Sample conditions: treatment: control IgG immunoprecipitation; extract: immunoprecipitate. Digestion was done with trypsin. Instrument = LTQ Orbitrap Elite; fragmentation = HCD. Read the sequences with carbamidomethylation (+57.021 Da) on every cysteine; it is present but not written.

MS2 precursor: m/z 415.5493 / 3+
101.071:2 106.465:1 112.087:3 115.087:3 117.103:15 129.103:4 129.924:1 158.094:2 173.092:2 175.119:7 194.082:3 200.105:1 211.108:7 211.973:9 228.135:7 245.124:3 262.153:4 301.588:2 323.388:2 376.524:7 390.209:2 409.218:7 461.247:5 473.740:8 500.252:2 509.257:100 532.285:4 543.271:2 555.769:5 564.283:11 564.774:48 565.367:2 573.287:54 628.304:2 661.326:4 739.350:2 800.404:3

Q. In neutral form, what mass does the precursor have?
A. 1243.626 Da, obtained as 3 × (m/z − 1.00728).

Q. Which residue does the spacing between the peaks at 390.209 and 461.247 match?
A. That is a gap of 71.038, so it matches alanine (A) (residue mass 71.037).

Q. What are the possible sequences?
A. VQAEREAAQSR
Confidence in the match: firm, 99%

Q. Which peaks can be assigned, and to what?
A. y1 at 175.119; y2 at 262.153; y3 at 390.209; y4 at 461.247; y5 at 532.285; y6 at 661.326; y7^2+ at 409.218; y8^2+ at 473.740; y9^2+ at 509.257; y10^2+ at 573.287; b2 at 228.135; y1-NH3 at 158.094; y2-NH3 at 245.124; y7-NH3 at 800.404; y9-H2O^2+ at 500.252; y10-H2O^2+ at 564.283; y10-NH3^2+ at 564.774; b2-NH3 at 211.108; internal-QA at 200.105; imm. Q at 101.071; imm. R-NH3 at 112.087

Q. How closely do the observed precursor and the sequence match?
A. Compared with the calculated m/z (415.5496), the error amounts to -0.7 ppm.

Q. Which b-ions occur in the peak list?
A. b2.

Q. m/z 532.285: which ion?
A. The signal at m/z 532.285 is annotated y5: the last 5 residues (AAQSR), charge 1+.